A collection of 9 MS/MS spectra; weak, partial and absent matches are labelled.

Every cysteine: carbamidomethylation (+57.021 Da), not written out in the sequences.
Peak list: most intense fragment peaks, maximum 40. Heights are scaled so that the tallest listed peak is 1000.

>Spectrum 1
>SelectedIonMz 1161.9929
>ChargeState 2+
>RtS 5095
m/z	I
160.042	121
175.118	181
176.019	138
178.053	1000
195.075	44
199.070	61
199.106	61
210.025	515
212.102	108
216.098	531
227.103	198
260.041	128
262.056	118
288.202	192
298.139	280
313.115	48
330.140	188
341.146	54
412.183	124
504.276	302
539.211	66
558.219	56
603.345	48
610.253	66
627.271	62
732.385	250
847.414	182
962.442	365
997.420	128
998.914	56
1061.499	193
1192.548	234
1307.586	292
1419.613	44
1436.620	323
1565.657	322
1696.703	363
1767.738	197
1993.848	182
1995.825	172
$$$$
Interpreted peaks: 175.118: y1 +R, 288.202: y2 +I, 504.276: y4 +SE, 603.345: y5 +V, 732.385: y6 +E, 847.414: y7 +D, 962.442: y8 +D, 1061.499: y9 +V, 1192.548: y10 +M, 1307.586: y11 +D, 1436.620: y12 +E, 1565.657: y13 +E, 1696.703: y14 +M, 1767.738: y15 +A, 1993.848: y17 +PE, 997.420: y17++, 216.098: b2 +SQ, 330.140: b3 +N, 627.271: b6 +PEA, 199.070: b2-NH3, 313.115: b3-NH3, 539.211: b5-NH3, 199.106: int(PE-CO), 212.102: int(NP), 227.103: int(PE), 298.139: int(PEA), 341.146: int(NPE), 412.183: int(NPEA), 558.219: int(PEAME)
Top hit: SQNPEAMEEDMVDDEVSEIR
Match confidence: 0.99
Monoisotopic mass: 2321.9628 Da

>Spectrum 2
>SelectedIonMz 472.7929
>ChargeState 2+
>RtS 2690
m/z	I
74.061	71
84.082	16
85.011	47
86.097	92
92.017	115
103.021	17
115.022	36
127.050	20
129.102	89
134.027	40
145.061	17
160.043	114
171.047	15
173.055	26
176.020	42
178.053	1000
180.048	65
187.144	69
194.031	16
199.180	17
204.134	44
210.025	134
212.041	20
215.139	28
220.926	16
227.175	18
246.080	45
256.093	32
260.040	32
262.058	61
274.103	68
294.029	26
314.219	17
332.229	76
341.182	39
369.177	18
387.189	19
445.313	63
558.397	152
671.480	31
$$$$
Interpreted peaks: 204.134: y2 +GK, 332.229: y3 +K, 445.313: y4 +I, 558.397: y5 +L, 671.480: y6 +I, 173.055: b2 +GD, 274.103: b3 +T, 387.189: b4 +I, 129.102: y1-H2O, 314.219: y3-H2O, 256.093: b3-H2O, 369.177: b4-H2O, 145.061: a2, 74.061: immonium T, 84.082: immonium K-NH3, 86.097: immonium L/I
Top hit: GDTILIKGK
Match confidence: 0.99
Monoisotopic mass: 943.5702 Da

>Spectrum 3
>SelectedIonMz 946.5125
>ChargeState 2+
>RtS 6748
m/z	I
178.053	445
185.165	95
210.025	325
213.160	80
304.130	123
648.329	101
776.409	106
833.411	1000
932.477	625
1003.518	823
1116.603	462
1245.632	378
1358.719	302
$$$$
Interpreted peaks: 648.329: y6, 833.411: y8 +GQ, 932.477: y9 +V, 1003.518: y10 +A, 1116.603: y11 +I, 1245.632: y12 +E, 1358.719: y13 +L, 213.160: b2 +LV, 776.409: b7, 185.165: a2
Top hit: LVSSFLEIAVGQTAETAR
Match confidence: 0.90
Monoisotopic mass: 1891.0051 Da

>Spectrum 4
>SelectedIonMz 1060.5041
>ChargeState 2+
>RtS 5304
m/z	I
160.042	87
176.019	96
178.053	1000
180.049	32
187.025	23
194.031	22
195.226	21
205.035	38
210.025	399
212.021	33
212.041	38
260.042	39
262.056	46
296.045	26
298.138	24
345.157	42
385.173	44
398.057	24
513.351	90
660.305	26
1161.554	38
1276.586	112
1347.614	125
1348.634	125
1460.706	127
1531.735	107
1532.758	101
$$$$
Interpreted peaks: 513.351: y4, 1161.554: y9, 1276.586: y10 +D, 1347.614: y11 +A, 1460.706: y12 +L, 1531.735: y13 +A, 660.305: b6, 298.138: b3-H2O, 345.157: int(CIA)
Top hit: DTVCIALADETCEEPKIR
Match confidence: 0.90
Monoisotopic mass: 2118.9926 Da

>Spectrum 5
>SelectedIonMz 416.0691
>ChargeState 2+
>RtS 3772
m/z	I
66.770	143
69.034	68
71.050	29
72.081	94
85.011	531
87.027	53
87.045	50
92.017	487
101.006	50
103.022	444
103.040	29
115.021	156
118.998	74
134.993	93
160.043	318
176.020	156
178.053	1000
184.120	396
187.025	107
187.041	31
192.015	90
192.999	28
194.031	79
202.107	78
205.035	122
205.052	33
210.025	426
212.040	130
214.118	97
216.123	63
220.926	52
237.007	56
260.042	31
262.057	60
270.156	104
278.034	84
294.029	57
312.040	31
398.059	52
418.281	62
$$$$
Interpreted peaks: nothing assigned
Top hit: no confident match

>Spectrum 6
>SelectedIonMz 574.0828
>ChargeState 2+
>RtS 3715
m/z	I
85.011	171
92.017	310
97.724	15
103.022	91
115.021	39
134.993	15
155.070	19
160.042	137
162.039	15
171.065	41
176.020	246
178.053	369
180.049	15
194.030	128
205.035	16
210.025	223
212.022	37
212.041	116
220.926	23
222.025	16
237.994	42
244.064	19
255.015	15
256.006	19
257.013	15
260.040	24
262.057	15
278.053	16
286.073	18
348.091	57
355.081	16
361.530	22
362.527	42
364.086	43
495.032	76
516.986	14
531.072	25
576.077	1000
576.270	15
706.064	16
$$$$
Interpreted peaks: nothing assigned
Top hit: no reliable match

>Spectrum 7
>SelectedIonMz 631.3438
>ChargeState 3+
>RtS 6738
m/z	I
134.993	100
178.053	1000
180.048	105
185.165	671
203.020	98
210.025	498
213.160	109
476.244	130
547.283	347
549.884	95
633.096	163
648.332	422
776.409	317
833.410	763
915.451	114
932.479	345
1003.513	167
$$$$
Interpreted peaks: 476.244: y4, 547.283: y5 +A, 648.332: y6 +T, 833.410: y8 +GQ, 932.479: y9 +V, 1003.513: y10 +A, 213.160: b2 +LV, 776.409: b7, 915.451: y9-NH3, 185.165: a2
Top hit: LVSSFLEIAVGQTAETAR
Match confidence: 0.90
Monoisotopic mass: 1891.0051 Da

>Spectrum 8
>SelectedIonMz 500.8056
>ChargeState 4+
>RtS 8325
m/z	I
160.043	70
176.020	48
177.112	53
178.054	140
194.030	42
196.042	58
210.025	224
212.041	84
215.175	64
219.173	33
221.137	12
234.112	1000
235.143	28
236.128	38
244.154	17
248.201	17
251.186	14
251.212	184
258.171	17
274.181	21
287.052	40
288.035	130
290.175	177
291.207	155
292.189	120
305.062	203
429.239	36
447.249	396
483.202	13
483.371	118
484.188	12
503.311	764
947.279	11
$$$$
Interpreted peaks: nothing assigned
Top hit: no peptide assigned

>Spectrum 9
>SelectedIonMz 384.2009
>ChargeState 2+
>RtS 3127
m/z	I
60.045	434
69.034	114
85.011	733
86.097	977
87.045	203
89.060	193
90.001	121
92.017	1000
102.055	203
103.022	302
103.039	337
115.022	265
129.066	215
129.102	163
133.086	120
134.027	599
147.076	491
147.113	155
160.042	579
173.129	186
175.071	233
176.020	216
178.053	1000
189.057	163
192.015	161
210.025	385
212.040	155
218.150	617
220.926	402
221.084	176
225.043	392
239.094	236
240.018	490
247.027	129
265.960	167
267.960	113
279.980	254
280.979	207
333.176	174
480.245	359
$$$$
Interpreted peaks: 147.113: y1 +K, 218.150: y2 +A, 333.176: y3 +D, 480.245: y4 +F, 175.071: b2 +SS, 129.102: y1-H2O, 60.045: a1, 147.076: a2, 86.097: immonium L/I
Top hit: SSIFDAK
Match confidence: 0.75

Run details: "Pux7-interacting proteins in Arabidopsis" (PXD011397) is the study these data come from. Taxon: Arabidopsis thaliana. GFP-Trap affinity pull-downs from Arabidopsis seedlings expressing GFP-PUX7, free GFP, or non-transgenic wild type were analysed by mass spectrometry to identify proteins interacting with the autophagy receptor PUX7, a Cdc48 adaptor. Three independent biological replicates per genotype were analysed. Liquid-grown seedlings; GFP-Trap immunoprecipitation, glycine elution; urea denaturation, reduction, chloroacetamide alkylation, trypsin digestion, C18 tip desalting; nanoLC C18 2 h gradient, Q Exactive Plus positive ESI, data-dependent top-10 HCD. Conditions of this sample: material: seedlings; medium: liquid GM medium; extract: GFP-Trap pull-down eluate. The enzyme used for digestion was trypsin. Dissociation method: HCD.